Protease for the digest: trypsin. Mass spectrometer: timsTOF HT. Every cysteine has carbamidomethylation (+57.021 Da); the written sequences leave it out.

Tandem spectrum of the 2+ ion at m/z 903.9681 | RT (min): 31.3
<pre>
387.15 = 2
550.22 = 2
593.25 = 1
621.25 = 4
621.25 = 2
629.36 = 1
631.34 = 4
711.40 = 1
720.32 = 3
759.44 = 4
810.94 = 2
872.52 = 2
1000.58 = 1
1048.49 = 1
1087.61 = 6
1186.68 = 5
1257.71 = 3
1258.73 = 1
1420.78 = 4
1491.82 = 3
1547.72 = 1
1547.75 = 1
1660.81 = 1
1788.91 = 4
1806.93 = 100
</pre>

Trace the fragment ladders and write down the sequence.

The precursor's neutral mass is 1805.922 Da, given m/z 903.9681 and charge 2+.

y ladder, read from the C-terminal end, beginning with water plus a proton (19.018):
y? 631.34: +612.32 = unidentified residues
y? 759.44: +128.10 = K
y? 872.52: +113.08 = L/I
y? 1000.58: +128.06 = Q
y? 1087.61: +87.03 = S
y? 1186.68: +99.07 = V
y? 1257.71: +71.03 = A
y? 1420.78: +163.07 = Y
y? 1491.82: +71.04 = A
Last y -> MH+ (whole peptide): 315.11 = tentatively E + W, order unknown

Starting from a proton (1.007), the b series reads from the N-terminus:
b? 387.15: +386.14 = unidentified residues
b? 550.22: +163.07 = Y
b? 621.25: +71.03 = A
b? 720.32: +99.07 = V
b? 1048.49: +328.17 = unidentified residues
b? 1547.72: +499.23 = unidentified residues
b? 1660.81: +113.09 = L/I
Subtracting water and the last b ion from MH+: 128.11 = K

Joining the ladders at b 1547.72 and y 631.34: 371.12 = unidentified residues

Sequence with mass gaps: <gap 315.11>AYAVSQLK<gap 371.12>LK. L stands for leucine or isoleucine, which have the same mass.

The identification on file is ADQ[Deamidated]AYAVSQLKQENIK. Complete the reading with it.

315.11: ADQ[Deamidated], 315.107 by calculation
371.12: QEN, 371.144 by calculation
The whole peptide comes to 1805.916 Da, against 1805.922 measured.

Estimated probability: 98%
Assigned peaks: b4+ (387.15), b5+ (550.22), b6+ (621.25), y11++ (629.36), y5+ (631.34), b7+ (720.32), y6+ (759.44), y14++ (810.94), y7+ (872.52), y8+ (1000.58), b10+ (1048.49), y9+ (1087.61), y10+ (1186.68), y11+ (1257.71), y12+ (1420.78), y13+ (1491.82), b14+ (1547.72), b15+ (1660.81), p+ (1806.93)